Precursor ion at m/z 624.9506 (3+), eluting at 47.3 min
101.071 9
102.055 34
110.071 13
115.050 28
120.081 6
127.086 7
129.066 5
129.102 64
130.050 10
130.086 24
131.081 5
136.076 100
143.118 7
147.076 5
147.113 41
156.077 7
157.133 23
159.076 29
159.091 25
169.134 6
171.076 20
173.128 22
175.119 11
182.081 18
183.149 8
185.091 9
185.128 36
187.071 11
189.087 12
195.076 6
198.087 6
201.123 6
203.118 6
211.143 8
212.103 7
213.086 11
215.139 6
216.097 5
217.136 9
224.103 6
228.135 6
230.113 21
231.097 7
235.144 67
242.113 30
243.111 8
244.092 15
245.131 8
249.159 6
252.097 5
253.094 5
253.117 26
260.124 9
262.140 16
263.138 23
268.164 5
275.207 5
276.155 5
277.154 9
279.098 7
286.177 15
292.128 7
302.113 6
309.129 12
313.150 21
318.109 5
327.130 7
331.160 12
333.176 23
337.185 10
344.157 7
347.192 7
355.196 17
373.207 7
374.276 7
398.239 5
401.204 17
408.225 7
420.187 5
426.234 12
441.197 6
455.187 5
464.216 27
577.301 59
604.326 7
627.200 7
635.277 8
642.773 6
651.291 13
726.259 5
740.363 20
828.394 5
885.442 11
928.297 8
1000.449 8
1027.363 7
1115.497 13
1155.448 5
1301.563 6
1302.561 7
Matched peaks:
- 129.102: y1-H2O
- 147.113: y1
- 102.055: immonium E
- 115.050: b2
- 159.091: immonium W
- 130.086: y1-NH3
- 244.092: b3
- 651.291: y11^2+
- 110.071: immonium H
- 1115.497: y10
- 885.442: y8
- 374.276: y3
- 327.130: b4-H2O
- 1302.561: y11 isotope
- 604.326: y5
- 1301.563: y11
- 642.773: y11-NH3^2+
- 216.097: a3
- 275.207: y2
- 455.187: b6-H2O
Peptide candidates:
1. GGETGAVWDDGSHDDVKK (99%)
Modifications: none; Chemical formula: C78H117N23O31; Theoretical neutral mass: 1871.8286 Da; Precursor mass error: +0.7 ppm; Cleavages seen: 9 of 17; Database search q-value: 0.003; Species: Arabidopsis thaliana; Precursor neutral mass: 1871.830 Da

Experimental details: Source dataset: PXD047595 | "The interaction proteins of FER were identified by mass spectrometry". The origin of the sample is Arabidopsis thaliana. Recorded for this sample: genotype: FER-GFP transgenic; treatment: FER-GFP pull-down. Proteolytic enzyme: trypsin. The peptide ions were fragmented by HCD; the mass spectrometer was Q Exactive Plus.